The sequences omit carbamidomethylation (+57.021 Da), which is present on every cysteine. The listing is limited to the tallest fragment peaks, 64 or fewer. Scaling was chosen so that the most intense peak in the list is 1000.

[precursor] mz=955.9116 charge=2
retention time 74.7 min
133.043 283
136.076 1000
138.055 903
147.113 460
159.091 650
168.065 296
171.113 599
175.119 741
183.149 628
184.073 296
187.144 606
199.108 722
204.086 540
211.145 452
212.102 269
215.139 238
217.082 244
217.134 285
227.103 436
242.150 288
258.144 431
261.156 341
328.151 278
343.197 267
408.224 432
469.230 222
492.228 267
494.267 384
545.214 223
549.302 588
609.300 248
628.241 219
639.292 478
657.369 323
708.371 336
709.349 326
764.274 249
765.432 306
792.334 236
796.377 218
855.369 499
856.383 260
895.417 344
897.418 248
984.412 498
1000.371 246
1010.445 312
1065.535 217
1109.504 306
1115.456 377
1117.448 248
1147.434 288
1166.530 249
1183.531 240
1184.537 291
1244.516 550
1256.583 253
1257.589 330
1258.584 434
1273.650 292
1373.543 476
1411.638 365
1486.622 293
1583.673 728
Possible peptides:
1. TPEPLEEMESEFSEEK [confident, 99%]
Calculated monoisotopic mass: 1909.8139 Da; Precursor mass error: -2.8 ppm; Intensity explained: 30%; Bond coverage: 11 of 15; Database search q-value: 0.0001
Interpreted peaks:
- y1, 147.113
- a2, 171.113
- b2, 199.108
- y2-H2O, 258.144
- b3, 328.151
- int EPLE, 469.230
- y4, 492.228
- y5, 639.292
- y13(2+), 792.334
- b7, 796.377
- y7, 855.369
- y8, 984.412
- y9, 1115.456
- y10, 1244.516
- y11, 1373.543
- y12, 1486.622
- y13, 1583.673

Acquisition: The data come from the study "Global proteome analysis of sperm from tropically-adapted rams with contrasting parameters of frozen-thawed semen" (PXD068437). Sample organism: Ovis aries. Conditions of this sample: strain: hair sheep. Proteolysis was carried out with trypsin. Instrument: Q Exactive Plus.